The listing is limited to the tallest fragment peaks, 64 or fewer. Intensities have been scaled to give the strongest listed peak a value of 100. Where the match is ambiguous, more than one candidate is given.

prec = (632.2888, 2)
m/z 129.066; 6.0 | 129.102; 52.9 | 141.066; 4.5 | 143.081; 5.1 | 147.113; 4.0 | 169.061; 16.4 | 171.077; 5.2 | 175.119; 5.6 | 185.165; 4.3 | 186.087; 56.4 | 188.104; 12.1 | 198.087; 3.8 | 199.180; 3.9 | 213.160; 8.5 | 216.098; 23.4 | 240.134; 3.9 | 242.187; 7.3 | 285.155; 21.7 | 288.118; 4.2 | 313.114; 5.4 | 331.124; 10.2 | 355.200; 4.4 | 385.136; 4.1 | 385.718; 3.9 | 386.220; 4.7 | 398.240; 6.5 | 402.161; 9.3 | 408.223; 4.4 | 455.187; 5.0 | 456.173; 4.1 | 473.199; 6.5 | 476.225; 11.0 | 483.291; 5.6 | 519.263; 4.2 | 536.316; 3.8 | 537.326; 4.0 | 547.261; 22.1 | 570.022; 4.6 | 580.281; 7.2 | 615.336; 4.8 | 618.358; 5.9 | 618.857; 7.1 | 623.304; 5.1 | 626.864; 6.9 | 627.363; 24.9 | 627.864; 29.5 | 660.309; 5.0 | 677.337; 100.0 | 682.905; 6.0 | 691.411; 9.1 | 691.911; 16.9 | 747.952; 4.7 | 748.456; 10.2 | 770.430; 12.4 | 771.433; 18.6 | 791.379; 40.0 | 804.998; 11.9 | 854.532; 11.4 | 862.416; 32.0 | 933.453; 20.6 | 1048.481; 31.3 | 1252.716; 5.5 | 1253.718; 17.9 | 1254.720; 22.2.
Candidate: NTDAANPGANYR
Reliability: confident, 99%
Alternatives: none
PTMs: none
Calculated monoisotopic mass: 1262.5640 Da
Precursor error: -0.7 ppm
Bond coverage: 7 of 11
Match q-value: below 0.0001
Species: Akkermansia muciniphila
Observed mass: 1262.563 Da
Identified fragments: 175.119 y1 +R, 580.281 y5, 677.337 y6 +P, 791.379 y7 +N, 862.416 y8 +A, 933.453 y9 +A, 1048.481 y10 +D, 216.098 b2 +NT, 331.124 b3 +D, 402.161 b4 +A, 473.199 b5 +A, 660.309 y6-NH3, 198.087 b2-H2O, 313.114 b3-H2O, 385.136 b4-NH3, 455.187 b5-H2O, 456.173 b5-NH3, 188.104 a2, 288.118 int TDA
Probable second peptide in the scan: GQVIIKPGTVKPHKNFK, charge 3, m/z 631.05; its peaks: 147.113 y1, 186.087 b2, 285.155 b3, 398.240 b4, 408.223 y3, 536.316 y4, 770.430 y6, 1252.716 y11

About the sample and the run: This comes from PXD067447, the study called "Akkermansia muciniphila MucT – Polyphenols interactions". Source species: Akkermansia muciniphila ATCC BAA-835. Recorded for this sample: strain: MucT (ATCC BAA-835); material: cells; medium: basal medium; treatment: vehicle control; time: 12 h. Digestion: trypsin. The instrument in this experiment was Orbitrap Exploris 480; ions were fragmented by HCD.